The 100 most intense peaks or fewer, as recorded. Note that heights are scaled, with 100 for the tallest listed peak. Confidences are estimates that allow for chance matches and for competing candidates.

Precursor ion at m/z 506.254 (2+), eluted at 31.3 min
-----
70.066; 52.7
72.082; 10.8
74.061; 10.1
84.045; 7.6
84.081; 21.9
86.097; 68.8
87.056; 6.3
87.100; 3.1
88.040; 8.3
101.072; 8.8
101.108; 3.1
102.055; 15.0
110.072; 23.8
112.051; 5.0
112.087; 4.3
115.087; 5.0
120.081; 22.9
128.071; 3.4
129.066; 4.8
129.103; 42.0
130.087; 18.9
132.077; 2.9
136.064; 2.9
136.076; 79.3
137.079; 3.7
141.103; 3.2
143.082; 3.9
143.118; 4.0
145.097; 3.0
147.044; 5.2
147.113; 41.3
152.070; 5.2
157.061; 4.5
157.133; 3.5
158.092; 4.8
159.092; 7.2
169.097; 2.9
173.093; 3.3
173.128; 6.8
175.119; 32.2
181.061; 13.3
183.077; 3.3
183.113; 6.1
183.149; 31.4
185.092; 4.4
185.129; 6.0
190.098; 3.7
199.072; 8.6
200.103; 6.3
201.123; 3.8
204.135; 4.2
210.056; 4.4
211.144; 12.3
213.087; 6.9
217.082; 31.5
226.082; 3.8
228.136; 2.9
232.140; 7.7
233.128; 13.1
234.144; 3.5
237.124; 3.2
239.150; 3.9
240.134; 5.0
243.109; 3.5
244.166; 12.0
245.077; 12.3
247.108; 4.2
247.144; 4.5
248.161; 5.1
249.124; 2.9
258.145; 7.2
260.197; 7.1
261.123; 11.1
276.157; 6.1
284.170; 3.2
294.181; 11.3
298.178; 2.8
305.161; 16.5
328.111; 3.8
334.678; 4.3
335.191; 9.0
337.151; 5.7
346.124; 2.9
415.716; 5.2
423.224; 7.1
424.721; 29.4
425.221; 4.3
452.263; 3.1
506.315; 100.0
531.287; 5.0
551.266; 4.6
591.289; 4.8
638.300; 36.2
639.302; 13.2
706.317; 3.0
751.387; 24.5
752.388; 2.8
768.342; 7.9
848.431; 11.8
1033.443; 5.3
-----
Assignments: imm(P) (70.066), imm(T) (74.061), imm(E-H2O) (84.045), imm(K-NH3) (84.081), imm(L/I) (86.097), imm(L/I) 13C (87.100), imm(K) (101.108), imm(E) (102.055), y1-H2O+ (129.103), y1-NH3+ (130.087), imm(Y) (136.076), imm(Y) 13C (137.079), y1+ (147.113), a2+ (233.128), b2-H2O+ (243.109), y2+ (248.161), b2+ (261.123), PLS internal (298.178), y3+ (335.191), y8-H2O++ (415.716), y8++ (424.721), y8++ 13C (425.221), y5+ (551.266), y6+ (638.300), y6+ 13C (639.302), y7+ (751.387), y7+ 13C (752.388), y8+ (848.431)
Best candidate: YPLSSESTK
How sure: 0.99
Calculated monoisotopic mass: 1010.4920 Da; From protein: BRICHOS domain-containing protein C09F5.1 (C09F5.1, Q09231); Position in protein: 530-538; Neutral mass: 1010.493 Da; Residues whose order the peaks leave open: S5-E6

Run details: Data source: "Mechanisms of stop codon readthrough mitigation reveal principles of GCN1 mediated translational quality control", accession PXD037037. Species listed for the study: Caenorhabditis elegans and Homo sapiens. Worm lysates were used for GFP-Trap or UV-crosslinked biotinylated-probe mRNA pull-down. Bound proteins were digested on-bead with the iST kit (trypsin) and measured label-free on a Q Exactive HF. Protease: trypsin. MS/MS on Q Exactive HF, fragmentation by HCD.